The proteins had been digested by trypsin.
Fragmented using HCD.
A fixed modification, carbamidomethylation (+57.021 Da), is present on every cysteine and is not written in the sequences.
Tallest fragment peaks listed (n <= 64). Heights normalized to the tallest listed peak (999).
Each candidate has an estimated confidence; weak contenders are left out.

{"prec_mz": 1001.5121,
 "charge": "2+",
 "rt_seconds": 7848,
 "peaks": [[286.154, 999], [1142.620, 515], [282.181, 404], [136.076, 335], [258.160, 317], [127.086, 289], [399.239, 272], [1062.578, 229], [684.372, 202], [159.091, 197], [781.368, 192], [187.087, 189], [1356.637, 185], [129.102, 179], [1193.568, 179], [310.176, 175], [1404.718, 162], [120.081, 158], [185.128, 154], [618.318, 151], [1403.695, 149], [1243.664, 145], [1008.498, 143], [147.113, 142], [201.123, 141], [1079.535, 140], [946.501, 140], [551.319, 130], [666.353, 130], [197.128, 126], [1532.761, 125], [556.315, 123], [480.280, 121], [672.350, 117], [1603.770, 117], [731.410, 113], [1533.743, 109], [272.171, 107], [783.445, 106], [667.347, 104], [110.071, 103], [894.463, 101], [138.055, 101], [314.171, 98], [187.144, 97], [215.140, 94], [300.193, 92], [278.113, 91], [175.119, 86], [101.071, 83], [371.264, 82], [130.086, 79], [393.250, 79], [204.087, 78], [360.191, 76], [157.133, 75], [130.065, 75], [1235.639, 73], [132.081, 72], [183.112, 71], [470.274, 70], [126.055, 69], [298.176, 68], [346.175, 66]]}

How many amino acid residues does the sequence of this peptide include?
16 residues in total.

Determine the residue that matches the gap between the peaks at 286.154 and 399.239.
A gap of 113.085 fits leucine or isoleucine (L/I), residue mass 113.084.

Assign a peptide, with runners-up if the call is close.
VWLAECTPVYVQYFVK
Probability: 0.99

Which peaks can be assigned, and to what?
  101.071 imm. Q
  120.081 imm. F
  129.102 y1-H2O
  130.086 y1-NH3
  136.076 imm. Y
  147.113 y1
  157.133 internal LA-CO
  159.091 imm. W
  185.128 internal LA
  197.128 internal PV
  258.160 a2
  286.154 b2
  298.176 internal TPV
  314.171 internal LAE
  360.191 internal PVY
  393.250 y3
  399.239 b3
  470.274 b4
  556.315 y4
  667.347 y5-NH3
  684.372 y5
  783.445 y6
  946.501 y7
  1142.620 y9
  1243.664 y10
  1403.695 y11
  1404.718 y11 iso1
  1532.761 y12
  1533.743 y12 iso1
  1603.770 y13
Likely interfering peptide: ISVVWNDDDSSTLTIYNANIDDAGIYK (3+), giving b2 201.123, b3 300.193, y2 310.176, y4 480.280, y5 551.319, y6 666.353, y7 781.368, y8 894.463, y9 1008.498, y10 1079.535, y11 1193.568, y12 1356.637